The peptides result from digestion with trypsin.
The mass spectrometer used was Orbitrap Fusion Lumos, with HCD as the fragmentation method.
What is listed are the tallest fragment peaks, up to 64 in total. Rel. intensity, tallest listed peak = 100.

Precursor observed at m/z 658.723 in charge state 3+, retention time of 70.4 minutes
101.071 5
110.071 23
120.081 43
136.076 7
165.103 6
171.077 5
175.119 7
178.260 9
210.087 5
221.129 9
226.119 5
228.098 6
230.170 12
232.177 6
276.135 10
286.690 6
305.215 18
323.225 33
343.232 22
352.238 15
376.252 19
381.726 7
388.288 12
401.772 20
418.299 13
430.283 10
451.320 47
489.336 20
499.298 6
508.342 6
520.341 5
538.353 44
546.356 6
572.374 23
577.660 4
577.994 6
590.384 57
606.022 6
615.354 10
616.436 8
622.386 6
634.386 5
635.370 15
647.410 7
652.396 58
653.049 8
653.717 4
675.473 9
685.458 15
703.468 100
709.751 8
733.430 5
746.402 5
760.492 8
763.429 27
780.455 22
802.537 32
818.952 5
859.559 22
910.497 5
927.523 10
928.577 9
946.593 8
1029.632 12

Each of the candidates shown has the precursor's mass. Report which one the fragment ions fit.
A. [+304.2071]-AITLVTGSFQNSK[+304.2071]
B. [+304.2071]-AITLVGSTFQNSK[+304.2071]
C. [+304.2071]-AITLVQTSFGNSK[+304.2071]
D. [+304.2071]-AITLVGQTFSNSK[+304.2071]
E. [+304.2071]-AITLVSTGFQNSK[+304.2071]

B; [+304.2071]-AITLVGSTFQNSK[+304.2071].

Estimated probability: 99%
Labelled peaks: 451.320 -> y1, 538.353 -> y2, 652.396 -> y3, 780.455 -> y4, 927.523 -> y5, 376.252 -> b1, 489.336 -> b2, 590.384 -> b3, 703.468 -> b4, 802.537 -> b5, 859.559 -> b6, 946.593 -> b7, 520.341 -> y2-H2O, 634.386 -> y3-H2O, 635.370 -> y3-NH3, 763.429 -> y4-NH3, 381.726 -> y4-H2O++, 910.497 -> y5-NH3, 572.374 -> b3-H2O, 685.458 -> b4-H2O, 928.577 -> b7-H2O, 1029.632 -> b8-H2O, 675.473 -> a4, 653.049 -> precursor-NH3+++, 276.135 -> internal FQ, 101.071 -> Imm-Q, 120.081 -> Imm-F, 305.215 -> intact tag